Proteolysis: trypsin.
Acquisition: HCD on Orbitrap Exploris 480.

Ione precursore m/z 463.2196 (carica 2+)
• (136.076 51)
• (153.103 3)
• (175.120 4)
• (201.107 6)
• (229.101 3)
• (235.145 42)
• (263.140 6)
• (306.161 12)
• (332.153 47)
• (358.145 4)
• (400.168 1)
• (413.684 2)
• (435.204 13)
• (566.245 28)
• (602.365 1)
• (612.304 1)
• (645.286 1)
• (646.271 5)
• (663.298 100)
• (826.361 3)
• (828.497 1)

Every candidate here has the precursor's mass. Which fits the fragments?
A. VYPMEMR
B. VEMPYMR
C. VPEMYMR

Chosen: A (VYPMEMR).

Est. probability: 99%
Fragment ions: 136.076 immonium Y, 175.120 y1+, 201.107 int. PM-CO, 229.101 int. PM, 235.145 a2+, 263.140 b2+, 306.161 y2+, 332.153 y5++, 358.145 int. PME, 413.684 y6++, 435.204 y3+, 566.245 y4+, 645.286 y5-H2O+, 646.271 y5-NH3+, 663.298 y5+, 826.361 y6+